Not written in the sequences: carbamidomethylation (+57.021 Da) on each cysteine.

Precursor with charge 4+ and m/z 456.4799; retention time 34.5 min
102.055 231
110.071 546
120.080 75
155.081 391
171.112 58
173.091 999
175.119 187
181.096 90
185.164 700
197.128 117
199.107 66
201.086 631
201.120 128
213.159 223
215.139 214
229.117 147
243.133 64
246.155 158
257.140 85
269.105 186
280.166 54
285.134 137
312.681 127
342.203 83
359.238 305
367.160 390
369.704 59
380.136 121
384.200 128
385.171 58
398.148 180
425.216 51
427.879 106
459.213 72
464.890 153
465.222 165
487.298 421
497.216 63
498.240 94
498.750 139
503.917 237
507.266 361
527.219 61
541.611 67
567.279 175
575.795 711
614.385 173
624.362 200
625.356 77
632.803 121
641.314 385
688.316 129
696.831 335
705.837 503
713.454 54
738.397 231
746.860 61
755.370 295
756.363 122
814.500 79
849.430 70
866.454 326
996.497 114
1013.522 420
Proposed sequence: AELVEMHFQNHQLAR
Probability: 0.99
Molecular formula: C79H123N25O23S; Calculated mass: 1821.8944 Da; Precursor error: -2.2 ppm; Explained intensity: 81%; Order taken from the database: A1-E2
Fragment assignments: 102.055 imm. E, 110.071 imm. H, 120.080 imm. F, 173.091 a2, 175.119 y1, 185.164 int(LV-CO), 201.086 b2, 213.159 int(LV), 215.139 int(EL-CO), 229.117 int(VE), 243.133 int(EL), 246.155 y2, 257.140 int(HF-CO), 269.105 int(MH), 285.134 int(HF), 312.681 y5++, 342.203 int(ELV), 359.238 y3, 369.704 y6++, 380.136 int(EMH-H2O), 384.200 y9+++, 398.148 int(EMH), 425.216 y7-NH3++, 427.879 y10+++, 487.298 y4, 497.216 int(VEMH), 498.750 y8-NH3++, 503.917 y12+++, 507.266 y8++, 541.611 y13+++, 567.279 y9-NH3++, 575.795 y9++, 624.362 y5, 632.803 y10-NH3++, 641.314 y10++, 696.831 y11-H2O++, 705.837 y11++, 738.397 y6, 746.860 y12-NH3++, 755.370 y12++, 849.430 y7-NH3, 866.454 y7, 996.497 y8-NH3, 1013.522 y8

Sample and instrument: Precursors were fragmented using HCD. Origin: chemical peptide synthesis.